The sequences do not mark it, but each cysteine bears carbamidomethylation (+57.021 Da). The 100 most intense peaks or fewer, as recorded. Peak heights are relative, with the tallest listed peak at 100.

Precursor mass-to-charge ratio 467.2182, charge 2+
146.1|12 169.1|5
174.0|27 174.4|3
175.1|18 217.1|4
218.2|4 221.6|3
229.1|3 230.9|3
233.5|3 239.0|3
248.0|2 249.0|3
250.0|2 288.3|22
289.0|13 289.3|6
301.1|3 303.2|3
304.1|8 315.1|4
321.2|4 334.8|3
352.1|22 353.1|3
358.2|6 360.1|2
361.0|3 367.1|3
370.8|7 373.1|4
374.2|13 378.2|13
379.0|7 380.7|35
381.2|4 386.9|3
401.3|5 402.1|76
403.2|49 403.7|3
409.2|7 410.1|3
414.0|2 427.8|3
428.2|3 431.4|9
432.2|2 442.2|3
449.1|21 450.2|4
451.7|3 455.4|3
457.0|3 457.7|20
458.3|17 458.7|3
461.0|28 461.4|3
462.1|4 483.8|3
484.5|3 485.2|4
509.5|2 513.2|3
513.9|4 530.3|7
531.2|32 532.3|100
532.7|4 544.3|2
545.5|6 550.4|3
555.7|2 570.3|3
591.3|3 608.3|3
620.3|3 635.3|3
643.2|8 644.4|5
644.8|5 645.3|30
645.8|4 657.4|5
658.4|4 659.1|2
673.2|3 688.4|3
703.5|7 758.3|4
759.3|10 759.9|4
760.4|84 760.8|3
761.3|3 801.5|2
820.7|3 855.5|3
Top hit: [+42.0106]-MDLEDLR - 99%
Mods: acetylation on the N-terminus
Chemical formula: C38H64N10O15S
Precursor error: -5.9 ppm
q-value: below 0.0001
Protein: SUI1 domain-containing protein (AB1Y20_005460, A0AB34J6L2)
Position in protein: 1-7
Organism: Prymnesium parvum
Stretches of unproven order: none
Annotated peaks:
| m/z | ion |
|---|---|
| 532.3 | y4 |
| 760.4 | y6 |
| 402.1 | b3 |
| 380.7 | y6^2 |
| 531.2 | b4 |
| 645.3 | y5 |
| 174.0 | b1 |
| 288.3 | y2 |
| 175.1 | y1 |
| 458.3 | parent-18^2 |
| 374.2 | a3 |
| 289.0 | b2 |
| 146.1 | a1 |
| 759.3 | b6 |
| 513.2 | b4-18 |

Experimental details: Sample origin: Prymnesium parvum. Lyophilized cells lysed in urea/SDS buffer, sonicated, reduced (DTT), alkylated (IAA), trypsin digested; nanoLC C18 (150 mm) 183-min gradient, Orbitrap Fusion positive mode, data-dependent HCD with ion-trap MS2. The sample: strain: 12B1; material: lyophilized cell pellet; extract: tryptic peptides (urea/SDS lysate). Cleavage enzyme: trypsin. The instrument in this experiment was Orbitrap Fusion; ions were fragmented by CID. Fragments were measured at unit resolution, so match them within 0.5 m/z.